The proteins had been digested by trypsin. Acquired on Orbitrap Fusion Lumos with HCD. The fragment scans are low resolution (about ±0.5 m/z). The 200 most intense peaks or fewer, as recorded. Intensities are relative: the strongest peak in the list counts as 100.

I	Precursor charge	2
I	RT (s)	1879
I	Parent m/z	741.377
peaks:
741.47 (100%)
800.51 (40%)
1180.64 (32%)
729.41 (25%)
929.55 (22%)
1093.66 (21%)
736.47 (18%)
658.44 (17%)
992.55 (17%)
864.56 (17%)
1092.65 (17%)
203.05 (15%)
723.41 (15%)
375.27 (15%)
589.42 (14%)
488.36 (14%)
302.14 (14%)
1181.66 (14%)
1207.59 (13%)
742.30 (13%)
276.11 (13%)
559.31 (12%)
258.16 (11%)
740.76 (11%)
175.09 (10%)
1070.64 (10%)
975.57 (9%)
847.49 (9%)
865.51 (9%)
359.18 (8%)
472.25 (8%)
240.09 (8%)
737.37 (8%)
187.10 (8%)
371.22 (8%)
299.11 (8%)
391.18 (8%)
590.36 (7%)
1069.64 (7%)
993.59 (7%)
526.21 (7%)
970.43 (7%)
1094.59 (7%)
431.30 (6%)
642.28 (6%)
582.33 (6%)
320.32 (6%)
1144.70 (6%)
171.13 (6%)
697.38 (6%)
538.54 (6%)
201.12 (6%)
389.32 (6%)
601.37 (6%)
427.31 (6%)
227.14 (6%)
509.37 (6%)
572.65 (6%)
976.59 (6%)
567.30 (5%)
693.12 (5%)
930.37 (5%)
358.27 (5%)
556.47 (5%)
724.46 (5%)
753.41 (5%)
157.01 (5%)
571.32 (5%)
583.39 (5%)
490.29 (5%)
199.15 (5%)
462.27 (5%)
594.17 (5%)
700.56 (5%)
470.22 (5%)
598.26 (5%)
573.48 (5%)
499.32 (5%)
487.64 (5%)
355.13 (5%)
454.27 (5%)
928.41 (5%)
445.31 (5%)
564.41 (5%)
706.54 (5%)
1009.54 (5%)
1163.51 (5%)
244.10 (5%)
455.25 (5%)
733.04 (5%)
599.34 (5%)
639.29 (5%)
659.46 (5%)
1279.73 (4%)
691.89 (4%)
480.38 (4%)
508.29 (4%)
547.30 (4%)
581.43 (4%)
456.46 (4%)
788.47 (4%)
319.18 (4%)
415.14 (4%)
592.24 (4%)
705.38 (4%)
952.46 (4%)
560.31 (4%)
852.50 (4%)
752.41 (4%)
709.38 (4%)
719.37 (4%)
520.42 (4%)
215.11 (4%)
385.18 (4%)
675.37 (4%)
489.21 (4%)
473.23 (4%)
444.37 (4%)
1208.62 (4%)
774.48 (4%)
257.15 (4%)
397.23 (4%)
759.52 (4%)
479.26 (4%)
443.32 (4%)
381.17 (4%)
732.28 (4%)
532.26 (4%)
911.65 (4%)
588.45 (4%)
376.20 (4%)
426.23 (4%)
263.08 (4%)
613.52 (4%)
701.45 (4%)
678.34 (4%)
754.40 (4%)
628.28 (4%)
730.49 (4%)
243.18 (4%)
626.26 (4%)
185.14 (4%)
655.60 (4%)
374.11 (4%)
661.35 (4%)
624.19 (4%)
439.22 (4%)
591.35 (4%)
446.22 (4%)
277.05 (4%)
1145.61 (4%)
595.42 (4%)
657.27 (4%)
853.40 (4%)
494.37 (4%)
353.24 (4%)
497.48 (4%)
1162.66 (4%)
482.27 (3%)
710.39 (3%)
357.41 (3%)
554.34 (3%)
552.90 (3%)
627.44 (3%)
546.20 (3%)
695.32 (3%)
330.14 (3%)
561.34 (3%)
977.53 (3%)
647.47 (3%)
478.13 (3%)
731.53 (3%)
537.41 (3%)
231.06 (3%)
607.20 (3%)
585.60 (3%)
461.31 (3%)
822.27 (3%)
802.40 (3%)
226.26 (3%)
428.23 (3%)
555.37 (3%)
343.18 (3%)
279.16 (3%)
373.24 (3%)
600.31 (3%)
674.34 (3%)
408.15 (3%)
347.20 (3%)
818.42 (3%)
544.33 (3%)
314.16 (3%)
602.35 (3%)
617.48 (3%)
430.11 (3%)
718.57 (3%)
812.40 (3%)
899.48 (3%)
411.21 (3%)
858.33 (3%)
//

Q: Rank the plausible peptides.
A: SDVSTQQFTIVEK (99%)

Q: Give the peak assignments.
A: 175.09 = a2; 185.14 = b2-H2O; 203.05 = b2; 276.11 = y2; 302.14 = b3; 358.27 = y3-NH3; 371.22 = b4-H2O; 375.27 = y3; 376.20 = y3 iso1; 462.27 = a5; 472.25 = b5-H2O; 488.36 = y4; 489.21 = y4 iso1; 490.29 = b5; 589.42 = y5; 718.57 = y6-H2O; 736.47 = y6; 737.37 = y6 iso1; 864.56 = y7; 865.51 = y7 iso1; 992.55 = y8; 993.59 = y8 iso1; 1093.66 = y9; 1094.59 = y9 iso1; 1180.64 = y10; 1181.66 = y10 iso1; 1279.73 = y11

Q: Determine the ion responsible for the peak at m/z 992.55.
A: The peak at m/z 992.55 is y8: the last 8 residues (QQFTIVEK), charge 1+.

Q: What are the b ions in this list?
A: b2, b3 and b5.